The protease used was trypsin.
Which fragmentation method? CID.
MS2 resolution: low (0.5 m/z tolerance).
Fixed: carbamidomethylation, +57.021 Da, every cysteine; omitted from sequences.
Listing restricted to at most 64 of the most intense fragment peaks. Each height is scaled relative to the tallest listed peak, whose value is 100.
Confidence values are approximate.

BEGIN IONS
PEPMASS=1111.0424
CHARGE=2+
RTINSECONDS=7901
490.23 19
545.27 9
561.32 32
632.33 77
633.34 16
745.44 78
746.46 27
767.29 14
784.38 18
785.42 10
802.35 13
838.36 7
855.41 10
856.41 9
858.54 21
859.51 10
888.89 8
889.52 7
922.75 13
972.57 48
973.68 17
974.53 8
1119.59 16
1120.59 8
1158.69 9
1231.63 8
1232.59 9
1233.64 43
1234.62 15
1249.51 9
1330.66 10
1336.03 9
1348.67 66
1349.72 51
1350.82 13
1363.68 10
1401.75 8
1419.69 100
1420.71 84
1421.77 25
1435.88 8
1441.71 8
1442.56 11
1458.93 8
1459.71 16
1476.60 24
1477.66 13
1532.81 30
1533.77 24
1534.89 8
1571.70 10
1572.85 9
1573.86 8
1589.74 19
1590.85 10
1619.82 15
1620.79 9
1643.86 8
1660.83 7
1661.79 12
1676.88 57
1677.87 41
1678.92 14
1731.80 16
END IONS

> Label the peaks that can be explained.
490.23 y4; 561.32 y5 +A; 632.33 y6 +A; 745.44 y7 +I; 858.54 y8 +I; 972.57 y9 +N; 1119.59 y10 +F; 1233.64 y11 +N; 1348.67 y12 +D; 1419.69 y13 +A; 1532.81 y14 +L; 1619.82 y15 +S; 1676.88 y16 +G; 888.89 y17++ +V; 545.27 b5; 802.35 b8 +GSL; 1249.51 b12; 1363.68 b13 +N; 1476.60 b14 +I; 1589.74 b15 +I; 1660.83 b16 +A; 1731.80 b17 +A; 1330.66 y12-H2O; 1401.75 y13-H2O; 784.38 b8-H2O; 855.41 b9-H2O; 1231.63 b12-H2O; 1232.59 b12-NH3; 1459.71 b14-NH3; 1571.70 b15-H2O; 1643.86 b16-NH3; 633.34 y6 isotope; 746.46 y7 isotope; 859.51 y8 isotope; 973.68 y9 isotope; 1120.59 y10 isotope; 1234.62 y11 isotope; 1349.72 y12 isotope; 1420.71 y13 isotope; 1477.66 b14 isotope; 1533.77 y14 isotope; 1572.85 b15-H2O isotope; 1590.85 b15 isotope; 1620.79 y15 isotope; 1677.87 y16 isotope

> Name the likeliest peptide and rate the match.
1. SNDEVGSLADNFNIIAAEVSR, 0.99

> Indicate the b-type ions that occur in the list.
b5, b8, b12, b13, b14, b15, b16 and b17.

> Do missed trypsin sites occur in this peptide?
No site was missed.

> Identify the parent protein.
Sigma factor sigB regulation protein rsbU (rsbU, Q6MKI6, Bdellovibrio bacteriovorus), residues 330 to 350.